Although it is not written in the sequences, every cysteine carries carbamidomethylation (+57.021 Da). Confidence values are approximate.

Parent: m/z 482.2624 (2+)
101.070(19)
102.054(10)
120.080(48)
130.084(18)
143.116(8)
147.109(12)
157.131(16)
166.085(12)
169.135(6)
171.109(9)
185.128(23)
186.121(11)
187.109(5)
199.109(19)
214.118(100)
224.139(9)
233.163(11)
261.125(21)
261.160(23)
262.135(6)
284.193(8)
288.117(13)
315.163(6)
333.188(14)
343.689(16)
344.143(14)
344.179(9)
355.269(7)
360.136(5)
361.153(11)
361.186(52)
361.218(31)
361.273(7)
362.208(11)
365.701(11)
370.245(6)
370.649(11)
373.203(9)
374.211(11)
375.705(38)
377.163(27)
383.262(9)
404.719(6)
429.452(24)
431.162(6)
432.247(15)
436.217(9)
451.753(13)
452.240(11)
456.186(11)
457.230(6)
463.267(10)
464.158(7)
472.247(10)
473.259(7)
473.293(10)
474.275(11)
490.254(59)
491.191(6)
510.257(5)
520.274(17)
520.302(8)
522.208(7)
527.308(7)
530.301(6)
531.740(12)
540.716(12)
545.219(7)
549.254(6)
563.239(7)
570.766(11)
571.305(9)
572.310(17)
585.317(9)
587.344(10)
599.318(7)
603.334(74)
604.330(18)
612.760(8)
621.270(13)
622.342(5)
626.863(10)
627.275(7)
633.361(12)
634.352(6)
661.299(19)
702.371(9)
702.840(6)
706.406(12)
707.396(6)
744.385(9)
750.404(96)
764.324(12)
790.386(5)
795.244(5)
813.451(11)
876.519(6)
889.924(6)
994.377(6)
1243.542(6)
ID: [+43.0058]-GLFIIDDK
Estimated confidence: strong
Runners-up: none
Chemical formula: C44H70N10O14
Measured neutral mass: 962.510 Da
Assignments:
262.14	y2
377.16	y3
490.25	y4
603.33	y5
750.40	y6
375.71	y6^2+
432.25	y7^2+
214.12	b2
361.19	b3
474.28	b4
587.34	b5
702.37	b6
130.08	y1-NH3
360.14	y3-NH3
472.25	y4-H2O
585.32	y5-H2O
186.12	a2
333.19	a3
473.26	p-H2O^2+
233.16	int LF-CO
261.16	int LF
344.14	int IDD
457.23	int IIDD
120.08	immonium F

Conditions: Species of origin: Homo sapiens. The sample: strain: HepaRG; material: differentiated HepaRG cells. The digestion used trypsin. Spectra were acquired on 6550 iFunnel Q-TOF LC/MS.